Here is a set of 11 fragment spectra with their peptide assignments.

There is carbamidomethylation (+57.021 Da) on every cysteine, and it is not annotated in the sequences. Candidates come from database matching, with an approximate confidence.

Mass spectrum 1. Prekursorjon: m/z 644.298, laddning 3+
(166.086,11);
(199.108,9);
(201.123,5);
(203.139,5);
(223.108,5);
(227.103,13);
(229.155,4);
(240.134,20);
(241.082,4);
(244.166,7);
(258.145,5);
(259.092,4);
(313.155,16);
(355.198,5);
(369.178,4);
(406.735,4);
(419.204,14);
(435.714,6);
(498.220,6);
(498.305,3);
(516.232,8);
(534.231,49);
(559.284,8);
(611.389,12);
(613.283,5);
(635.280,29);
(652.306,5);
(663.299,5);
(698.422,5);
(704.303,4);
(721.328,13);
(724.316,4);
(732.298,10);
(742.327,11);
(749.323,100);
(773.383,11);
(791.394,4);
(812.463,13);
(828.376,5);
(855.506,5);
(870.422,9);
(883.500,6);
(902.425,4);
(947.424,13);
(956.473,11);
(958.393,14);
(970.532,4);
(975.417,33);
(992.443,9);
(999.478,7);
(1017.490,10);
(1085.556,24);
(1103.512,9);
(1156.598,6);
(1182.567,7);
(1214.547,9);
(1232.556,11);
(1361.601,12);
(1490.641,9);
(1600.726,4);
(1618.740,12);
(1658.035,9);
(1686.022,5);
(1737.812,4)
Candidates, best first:
1. RFDDTNPEKEEEKFF - very high, 99%
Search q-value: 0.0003
Protein match: Probable glutamine--tRNA ligase (qars-1, O62431)
Position in protein: 307-321
Organism: Caenorhabditis elegans
Measured neutral mass: 1929.872 Da
Order not fixed by the main ion series: R1-D3, P7-E8
Explained peaks: 166.086 = y1+; 199.108 = int. PE-CO; 227.103 = int. PE; 240.134 = int. EK-H2O; 241.082 = int. EE-H2O; 258.145 = int. EK; 259.092 = int. EE; 313.155 = y2+; 355.198 = int. PEK; 419.204 = b3+; 516.232 = int. EKEE; 534.231 = b4+; 613.283 = int. PEKEE; 635.280 = b5+; 721.328 = a6+; 732.298 = b6-NH3+; 742.327 = int. PEKEEE; 749.323 = b6+; 828.376 = y6+; 947.424 = a8+; 956.473 = y7+; 958.393 = b8-NH3+; 975.417 = b8+; 1103.512 = b9+; 1182.567 = y9+; 1214.547 = b10-H2O+; 1232.556 = b10+; 1361.601 = b11+; 1490.641 = b12+; 1600.726 = b13-H2O+; 1618.740 = b13+

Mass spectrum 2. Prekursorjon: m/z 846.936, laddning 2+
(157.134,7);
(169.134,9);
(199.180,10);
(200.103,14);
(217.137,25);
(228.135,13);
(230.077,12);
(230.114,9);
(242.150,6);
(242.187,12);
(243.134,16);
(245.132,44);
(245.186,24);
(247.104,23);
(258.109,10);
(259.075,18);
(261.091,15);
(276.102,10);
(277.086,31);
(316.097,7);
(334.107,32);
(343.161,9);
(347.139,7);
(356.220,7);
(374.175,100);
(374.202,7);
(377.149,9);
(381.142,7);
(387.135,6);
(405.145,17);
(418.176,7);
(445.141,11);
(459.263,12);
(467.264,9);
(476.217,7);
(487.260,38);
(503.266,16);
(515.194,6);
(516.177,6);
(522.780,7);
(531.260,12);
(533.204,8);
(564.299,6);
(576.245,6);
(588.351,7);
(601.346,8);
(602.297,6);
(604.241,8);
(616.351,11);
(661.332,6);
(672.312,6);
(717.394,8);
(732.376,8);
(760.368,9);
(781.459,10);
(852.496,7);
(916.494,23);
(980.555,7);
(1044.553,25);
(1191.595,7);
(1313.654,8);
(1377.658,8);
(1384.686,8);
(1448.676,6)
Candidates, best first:
1. IKNM[+15.9949]ITGAAQM[+15.9949]EGAIL - very high, 99%
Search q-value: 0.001
Measured neutral mass: 1691.857 Da
Order not fixed by the main ion series: I1-K2, N3-M4, G7-A9, E12-G13
Explained peaks: 242.187 = b2+; 245.186 = y2+; 503.266 = b4+; 522.780 = b10++; 588.351 = a5+; 616.351 = b5+; 717.394 = b6+; 781.459 = b8-CH4SO+; 852.496 = b9-CH4SO+; 916.494 = b9+; 980.555 = b10-CH4SO+; 1044.553 = b10+; 1191.595 = b11+; 1313.654 = b13-CH4SO+; 1377.658 = b13+; 1384.686 = b14-CH4SO+

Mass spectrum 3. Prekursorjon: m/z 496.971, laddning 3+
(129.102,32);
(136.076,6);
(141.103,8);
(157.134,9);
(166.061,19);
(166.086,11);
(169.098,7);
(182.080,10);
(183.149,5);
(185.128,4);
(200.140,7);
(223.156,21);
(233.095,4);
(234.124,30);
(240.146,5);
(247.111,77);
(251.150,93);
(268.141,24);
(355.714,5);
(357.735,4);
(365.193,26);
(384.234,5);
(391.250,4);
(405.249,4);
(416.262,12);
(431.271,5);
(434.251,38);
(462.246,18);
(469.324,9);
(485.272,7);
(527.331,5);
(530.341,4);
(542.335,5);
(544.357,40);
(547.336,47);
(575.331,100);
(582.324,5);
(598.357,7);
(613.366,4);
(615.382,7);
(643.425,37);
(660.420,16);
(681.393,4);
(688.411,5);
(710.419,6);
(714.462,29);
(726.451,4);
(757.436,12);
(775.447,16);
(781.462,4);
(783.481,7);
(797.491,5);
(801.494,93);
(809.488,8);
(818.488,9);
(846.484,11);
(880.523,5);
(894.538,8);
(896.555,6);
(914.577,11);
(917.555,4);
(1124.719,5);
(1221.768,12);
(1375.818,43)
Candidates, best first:
1. [-17.0265]-QRPPLISAVKRQL - very high, 99%
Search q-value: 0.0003
Protein match: Putative H/ACA ribonucleoprotein complex subunit 4 (dkc-1, O17919)
Position in protein: 170-182
Organism: Caenorhabditis elegans
Measured neutral mass: 1487.891 Da
Order not fixed by the main ion series: Q1-R2, Q12-L13
Explained peaks: 240.146 = a2+; 268.141 = b2+; 357.735 = y6++; 365.193 = b3+; 416.262 = y3+; 434.251 = a4+; 462.246 = b4+; 527.331 = y4-NH3+; 544.357 = y4+; 547.336 = a5+; 575.331 = b5+; 615.382 = b11++; 643.425 = y5+; 660.420 = a6+; 688.411 = b6+; 714.462 = y6+; 757.436 = b7-H2O+; 775.447 = b7+; 783.481 = y7-H2O+; 801.494 = y7+; 818.488 = a8+; 846.484 = b8+; 914.577 = y8+; 1124.719 = y10+; 1221.768 = y11+

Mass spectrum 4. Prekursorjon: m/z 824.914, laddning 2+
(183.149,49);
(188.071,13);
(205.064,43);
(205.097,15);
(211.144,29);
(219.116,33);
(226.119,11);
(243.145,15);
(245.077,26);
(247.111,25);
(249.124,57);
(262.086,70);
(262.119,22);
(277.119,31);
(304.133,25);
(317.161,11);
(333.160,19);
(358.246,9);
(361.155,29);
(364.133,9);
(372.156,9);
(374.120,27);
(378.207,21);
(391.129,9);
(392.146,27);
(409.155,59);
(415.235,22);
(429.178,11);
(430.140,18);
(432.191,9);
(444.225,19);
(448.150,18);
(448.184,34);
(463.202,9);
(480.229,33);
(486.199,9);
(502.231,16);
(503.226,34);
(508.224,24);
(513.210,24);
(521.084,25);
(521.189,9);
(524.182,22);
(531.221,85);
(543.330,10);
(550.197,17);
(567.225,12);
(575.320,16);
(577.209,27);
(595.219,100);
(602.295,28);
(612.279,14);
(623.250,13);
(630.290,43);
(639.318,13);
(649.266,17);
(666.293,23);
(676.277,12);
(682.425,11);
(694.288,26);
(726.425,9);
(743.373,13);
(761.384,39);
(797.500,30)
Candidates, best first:
1. FEDEELNKTKPIW - high, 90%
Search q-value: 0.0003
Protein match: Heat shock protein 90 (hsp-90, Q18688)
Position in protein: 256-268
Organism: Caenorhabditis elegans
Measured neutral mass: 1647.813 Da
Order not fixed by the main ion series: F1-E2, E5-K8, P11-I12
Explained peaks: 205.097 = y1+; 249.124 = a2+; 277.119 = b2+; 392.146 = b3+; 415.235 = y3+; 503.226 = b8++; 521.189 = b4+; 543.330 = y4+

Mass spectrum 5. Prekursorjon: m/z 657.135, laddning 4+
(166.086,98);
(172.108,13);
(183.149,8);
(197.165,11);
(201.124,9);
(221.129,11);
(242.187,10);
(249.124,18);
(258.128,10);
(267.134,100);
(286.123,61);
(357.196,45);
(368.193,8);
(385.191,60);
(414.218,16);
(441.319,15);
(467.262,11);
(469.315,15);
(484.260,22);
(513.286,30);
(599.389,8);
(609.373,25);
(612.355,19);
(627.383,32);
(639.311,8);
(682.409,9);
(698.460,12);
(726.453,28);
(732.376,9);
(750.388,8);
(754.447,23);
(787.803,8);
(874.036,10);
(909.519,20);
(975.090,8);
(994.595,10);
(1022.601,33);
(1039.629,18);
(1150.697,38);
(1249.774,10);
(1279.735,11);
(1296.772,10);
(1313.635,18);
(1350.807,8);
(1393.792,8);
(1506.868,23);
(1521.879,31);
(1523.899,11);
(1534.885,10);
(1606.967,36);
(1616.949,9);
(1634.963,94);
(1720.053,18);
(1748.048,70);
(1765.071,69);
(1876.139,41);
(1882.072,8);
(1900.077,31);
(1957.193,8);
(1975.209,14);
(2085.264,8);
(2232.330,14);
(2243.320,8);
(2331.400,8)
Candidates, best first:
1. KIGGIGTVPVGRVETGIIKPGMVVTF - high, 90%
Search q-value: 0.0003
Protein match: Elongation factor 1-alpha (eef-1A.1, P53013)
Position in protein: 255-280
Organism: Caenorhabditis elegans
Measured neutral mass: 2624.511 Da
Order not fixed by the main ion series: K1-I2, G3-I5, G6-T7, P9-E14, T15-G16, P20-V24
Explained peaks: 166.086 = y1+; 201.124 = int. TV; 242.187 = b2+; 249.124 = y2-H2O+; 267.134 = y2+; 286.123 = int. PGM; 385.191 = int. PGMV; 414.218 = int. KPGM; 441.319 = a5+; 469.315 = b5+; 484.260 = int. PGMVV; 599.389 = a7+; 609.373 = b7-H2O+; 627.383 = b7+; 682.409 = b14++; 698.460 = a8+; 726.453 = b8+; 732.376 = y7-H2O+; 750.388 = y7+; 1521.879 = b16+; 1606.967 = a17+; 1616.949 = b17-H2O+; 1634.963 = b17+; 1720.053 = a18+; 1748.048 = b18+; 1876.139 = b19+; 1882.072 = y18-H2O+; 1900.077 = y18+

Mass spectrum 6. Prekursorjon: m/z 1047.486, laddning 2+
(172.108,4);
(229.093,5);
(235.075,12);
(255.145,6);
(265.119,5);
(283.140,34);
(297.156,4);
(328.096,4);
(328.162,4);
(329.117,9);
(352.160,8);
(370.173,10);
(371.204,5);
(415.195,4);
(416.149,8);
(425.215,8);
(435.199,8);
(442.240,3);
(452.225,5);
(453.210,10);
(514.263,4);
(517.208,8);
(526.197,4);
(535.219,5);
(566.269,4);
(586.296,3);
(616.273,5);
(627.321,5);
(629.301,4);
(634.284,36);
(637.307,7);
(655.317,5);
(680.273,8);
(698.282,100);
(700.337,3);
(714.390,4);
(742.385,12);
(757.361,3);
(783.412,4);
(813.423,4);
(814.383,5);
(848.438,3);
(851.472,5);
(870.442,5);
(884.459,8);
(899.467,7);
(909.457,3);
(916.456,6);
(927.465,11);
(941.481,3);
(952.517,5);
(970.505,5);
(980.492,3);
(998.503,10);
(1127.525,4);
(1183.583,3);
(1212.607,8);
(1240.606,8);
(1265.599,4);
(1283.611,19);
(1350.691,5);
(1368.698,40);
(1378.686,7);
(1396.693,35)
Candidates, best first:
1. GVGGGAAGGAKTGGGGGGGIPGQSM[+15.9949]Y - high, 90%
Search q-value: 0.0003
Protein match: Sperm-Specific family, class Q (ssq-2, Q23057)
Position in protein: 359-384
Organism: Caenorhabditis elegans
Measured neutral mass: 2092.957 Da
Order not fixed by the main ion series: G1-G5, A6-A10, P21-Q23, M25-Y26
Explained peaks: 229.093 = int. GGGG; 235.075 = int. SM[+15.9949]; 265.119 = y2-CH4SO+; 283.140 = int. PGQ; 328.162 = b5+; 329.117 = y2+; 370.173 = int. PGQS; 416.149 = y3+; 452.225 = b7-H2O+; 517.208 = int. PGQSM[+15.9949]; 526.197 = y4-H2O+; 566.269 = b9-H2O+; 627.321 = a10+; 634.284 = y6-CH4SO+; 637.307 = b10-H2O+; 655.317 = b10+; 680.273 = y6-H2O+; 698.282 = y6+; 783.412 = b11+; 884.459 = b12+; 941.481 = b13+; 970.505 = a14+; 980.492 = b14-H2O+; 998.503 = b14+; 1265.599 = b19-H2O+; 1283.611 = b19+; 1368.698 = a20+; 1378.686 = b20-H2O+; 1396.693 = b20+

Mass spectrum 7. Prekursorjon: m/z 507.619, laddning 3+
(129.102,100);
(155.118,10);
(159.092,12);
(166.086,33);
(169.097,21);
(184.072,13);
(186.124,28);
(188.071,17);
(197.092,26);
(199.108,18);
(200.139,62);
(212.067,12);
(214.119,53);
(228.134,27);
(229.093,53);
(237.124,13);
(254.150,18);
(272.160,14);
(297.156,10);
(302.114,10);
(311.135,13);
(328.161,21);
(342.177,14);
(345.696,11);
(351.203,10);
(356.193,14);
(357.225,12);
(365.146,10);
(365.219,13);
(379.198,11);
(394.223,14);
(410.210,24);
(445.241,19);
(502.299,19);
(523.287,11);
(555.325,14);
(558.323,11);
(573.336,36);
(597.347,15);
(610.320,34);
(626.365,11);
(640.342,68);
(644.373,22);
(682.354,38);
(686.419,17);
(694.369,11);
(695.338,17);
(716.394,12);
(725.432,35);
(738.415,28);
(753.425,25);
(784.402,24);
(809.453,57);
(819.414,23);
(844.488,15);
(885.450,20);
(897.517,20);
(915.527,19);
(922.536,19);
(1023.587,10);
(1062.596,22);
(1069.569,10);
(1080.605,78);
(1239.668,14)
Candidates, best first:
1. VNNLGTIAKSGTKAF - very high, 99%
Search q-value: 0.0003
Protein match: Heat shock protein 90 (hsp-90, Q18688)
Position in protein: 92-106
Organism: Caenorhabditis elegans
Measured neutral mass: 1519.835 Da
Order not fixed by the main ion series: V1-N2, G11-T12
Explained peaks: 166.086 = y1+; 186.124 = a2+; 197.092 = b2-NH3+; 214.119 = b2+; 237.124 = y2+; 254.150 = int. LGT-H2O; 272.160 = int. LGT; 311.135 = b3-NH3+; 328.161 = b3+; 342.177 = int. NNL; 365.219 = y3+; 523.287 = y5+; 597.347 = y12++; 610.320 = y6+; 738.415 = y7+; 809.453 = y8+; 922.536 = y9+; 1023.587 = y10+; 1062.596 = y11-H2O+; 1080.605 = y11+

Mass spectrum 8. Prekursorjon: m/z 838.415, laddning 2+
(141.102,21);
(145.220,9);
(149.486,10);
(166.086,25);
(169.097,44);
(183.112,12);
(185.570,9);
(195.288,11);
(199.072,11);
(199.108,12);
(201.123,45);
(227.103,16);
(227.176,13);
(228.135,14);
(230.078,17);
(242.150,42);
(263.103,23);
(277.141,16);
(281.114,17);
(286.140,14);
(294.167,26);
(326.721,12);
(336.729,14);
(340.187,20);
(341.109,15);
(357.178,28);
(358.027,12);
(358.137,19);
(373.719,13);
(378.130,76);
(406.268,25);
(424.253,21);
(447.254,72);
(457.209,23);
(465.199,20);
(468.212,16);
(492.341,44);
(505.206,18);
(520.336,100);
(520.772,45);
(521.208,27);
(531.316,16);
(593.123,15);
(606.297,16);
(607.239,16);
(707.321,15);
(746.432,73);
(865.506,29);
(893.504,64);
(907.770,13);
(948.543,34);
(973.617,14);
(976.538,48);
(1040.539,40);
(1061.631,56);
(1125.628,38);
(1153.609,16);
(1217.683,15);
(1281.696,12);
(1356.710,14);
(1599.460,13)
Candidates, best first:
1. HRIIPEFM[+15.9949]IQGGDF - very high, 99%
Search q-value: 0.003
Measured neutral mass: 1674.815 Da
Order not fixed by the main ion series: H1-R2, P5-E6
Explained peaks: 166.086 = y1+; 230.078 = int. GGD; 263.103 = y2-H2O+; 277.141 = b2-NH3+; 281.114 = y2+; 294.167 = b2+; 340.187 = int. IPE; 358.137 = int. QGGD; 447.254 = b7++; 492.341 = a4+; 505.206 = y5-H2O+; 520.336 = b4+; 520.772 = b8++; 521.208 = int. PEFM[+15.9949]; 746.432 = b6+; 865.506 = a7+; 893.504 = b7+; 976.538 = b8-CH4SO+; 1040.539 = b8+; 1125.628 = a9+; 1153.609 = b9+; 1217.683 = b10-CH4SO+; 1281.696 = b10+

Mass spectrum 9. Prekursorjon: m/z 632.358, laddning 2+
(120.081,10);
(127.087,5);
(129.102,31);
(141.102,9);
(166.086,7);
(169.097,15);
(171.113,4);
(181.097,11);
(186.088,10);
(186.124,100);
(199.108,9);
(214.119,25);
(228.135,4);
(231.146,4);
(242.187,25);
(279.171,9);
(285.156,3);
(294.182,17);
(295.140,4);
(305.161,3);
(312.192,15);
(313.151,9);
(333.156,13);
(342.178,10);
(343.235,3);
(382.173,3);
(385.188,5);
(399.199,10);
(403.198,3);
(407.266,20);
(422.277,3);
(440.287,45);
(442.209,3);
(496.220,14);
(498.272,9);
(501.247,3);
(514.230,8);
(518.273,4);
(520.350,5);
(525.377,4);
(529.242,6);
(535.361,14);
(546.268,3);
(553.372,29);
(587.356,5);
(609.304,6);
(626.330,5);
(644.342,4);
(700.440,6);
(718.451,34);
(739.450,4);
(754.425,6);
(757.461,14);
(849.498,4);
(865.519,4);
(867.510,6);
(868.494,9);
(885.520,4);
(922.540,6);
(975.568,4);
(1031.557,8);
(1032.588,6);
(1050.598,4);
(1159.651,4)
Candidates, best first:
1. NVQGFPTLKIF - very high, 99%
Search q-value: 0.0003
Protein match: Protein disulfide-isomerase A6 homolog (pdi-6, Q11067)
Position in protein: 93-103
Organism: Caenorhabditis elegans
Measured neutral mass: 1262.701 Da
Order not fixed by the main ion series: N1-V2, P6-T7
Explained peaks: 120.081 = imm. F; 166.086 = y1+; 186.124 = a2+; 214.119 = b2+; 279.171 = y2+; 285.156 = int. VQG; 294.182 = int. PTL-H2O; 312.192 = int. PTL; 333.156 = int. QGF; 342.178 = b3+; 343.235 = int. TLK; 382.173 = b4-NH3+; 399.199 = b4+; 403.198 = int. GFPT; 407.266 = y3+; 440.287 = int. PTLK; 518.273 = a5+; 520.350 = y4+; 529.242 = b5-NH3+; 546.268 = b5+; 553.372 = int. PTLKI; 700.440 = y6-H2O+; 718.451 = y6+; 865.519 = y7+; 922.540 = y8+; 1032.588 = y9-H2O+; 1050.598 = y9+

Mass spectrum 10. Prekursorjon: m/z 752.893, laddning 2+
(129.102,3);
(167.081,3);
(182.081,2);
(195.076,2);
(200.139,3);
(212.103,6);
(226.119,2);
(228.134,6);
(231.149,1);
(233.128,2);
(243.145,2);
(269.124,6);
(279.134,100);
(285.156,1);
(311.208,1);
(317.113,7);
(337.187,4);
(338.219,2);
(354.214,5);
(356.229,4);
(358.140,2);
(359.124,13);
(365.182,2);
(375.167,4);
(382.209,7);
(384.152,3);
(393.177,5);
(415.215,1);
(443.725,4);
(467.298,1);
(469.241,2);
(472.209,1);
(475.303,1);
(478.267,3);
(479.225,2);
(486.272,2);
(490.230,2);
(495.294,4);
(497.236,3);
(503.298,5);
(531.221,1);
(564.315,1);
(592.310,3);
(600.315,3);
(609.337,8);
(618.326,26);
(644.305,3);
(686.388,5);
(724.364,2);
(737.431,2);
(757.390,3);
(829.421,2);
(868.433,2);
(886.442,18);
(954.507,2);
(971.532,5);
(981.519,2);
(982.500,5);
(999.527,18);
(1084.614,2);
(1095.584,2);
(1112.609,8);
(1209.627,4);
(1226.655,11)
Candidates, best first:
1. KNIFDPNGILNPY - very high, 99%
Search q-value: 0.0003
Protein match: D-2-hydroxyglutarate dehydrogenase, mitochondrial (dhgd-1, G5EE46)
Position in protein: 472-484
Organism: Caenorhabditis elegans
Measured neutral mass: 1503.771 Da
Order not fixed by the main ion series: K1-N2, P6-N7
Explained peaks: 182.081 = y1+; 200.139 = int. NI-CO; 212.103 = int. PN; 226.119 = b2-NH3+; 228.134 = int. NI; 243.145 = b2+; 269.124 = int. PNG; 279.134 = y2+; 285.156 = int. NGI; 338.219 = b3-H2O+; 356.229 = b3+; 375.167 = y3-H2O+; 382.209 = int. PNGI; 384.152 = int. DPNG; 393.177 = y3+; 415.215 = b7++; 443.725 = b8++; 475.303 = a4+; 486.272 = b4-NH3+; 490.230 = int. NIFD; 495.294 = int. PNGIL; 503.298 = b4+; 600.315 = b5-H2O+; 609.337 = int. PNGILN; 618.326 = b5+; 829.421 = b7+; 868.433 = b8-H2O+; 886.442 = b8+; 971.532 = a9+; 981.519 = b9-H2O+; 982.500 = b9-NH3+; 999.527 = b9+; 1084.614 = a10+; 1095.584 = b10-NH3+; 1112.609 = b10+; 1209.627 = b11-NH3+; 1226.655 = b11+

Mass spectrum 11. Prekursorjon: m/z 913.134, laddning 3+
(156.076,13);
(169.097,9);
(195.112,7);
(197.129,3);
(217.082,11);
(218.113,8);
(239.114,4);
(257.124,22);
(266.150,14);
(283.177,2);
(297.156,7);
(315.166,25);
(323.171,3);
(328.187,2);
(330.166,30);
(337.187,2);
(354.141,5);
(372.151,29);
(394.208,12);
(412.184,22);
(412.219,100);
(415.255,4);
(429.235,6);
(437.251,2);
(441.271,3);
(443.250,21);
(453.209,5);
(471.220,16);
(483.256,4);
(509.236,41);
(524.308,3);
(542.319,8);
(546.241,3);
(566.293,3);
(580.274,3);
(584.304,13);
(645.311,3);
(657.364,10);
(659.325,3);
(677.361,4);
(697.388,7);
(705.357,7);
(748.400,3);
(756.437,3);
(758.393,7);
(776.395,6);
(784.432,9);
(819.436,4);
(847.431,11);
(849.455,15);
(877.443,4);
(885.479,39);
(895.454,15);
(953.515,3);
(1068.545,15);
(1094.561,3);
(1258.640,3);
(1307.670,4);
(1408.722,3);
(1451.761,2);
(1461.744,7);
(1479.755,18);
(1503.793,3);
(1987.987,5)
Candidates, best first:
1. KKGQSGAPAQDPAATAPPAQDPVAAPPAQ - high, 90%
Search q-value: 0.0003
Protein match: DUF7087 domain-containing protein (CELE_F17E9.5, O61521)
Position in protein: 134-162
Organism: Caenorhabditis elegans
Measured neutral mass: 2736.380 Da
Order not fixed by the main ion series: K1-A7, P8-Q10, P12-A14, P17-D21, P22-A24, A28-Q29
Explained peaks: 218.113 = y2+; 266.150 = int. APP; 297.156 = y3-H2O+; 315.166 = y3+; 337.187 = int. APPA; 394.208 = y4-H2O+; 412.184 = int. PAQD; 412.219 = y4+; 483.256 = y5+; 509.236 = int. PAQDP; 580.274 = int. PAQDPA; 657.364 = b7+; 847.431 = y9-H2O+; 953.515 = b10+; 1068.545 = b11+; 1258.640 = y13+; 1307.670 = b14+; 1408.722 = b15+; 1451.761 = a16+; 1461.744 = b16-H2O+; 1479.755 = b16+; 1987.987 = b21+

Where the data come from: Origin (species): Caenorhabditis elegans. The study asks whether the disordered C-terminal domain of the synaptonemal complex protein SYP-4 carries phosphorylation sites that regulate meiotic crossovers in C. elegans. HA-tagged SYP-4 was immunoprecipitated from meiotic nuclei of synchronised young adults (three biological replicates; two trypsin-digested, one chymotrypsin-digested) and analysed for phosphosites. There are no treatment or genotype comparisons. Proteolysis was carried out with chymotrypsin.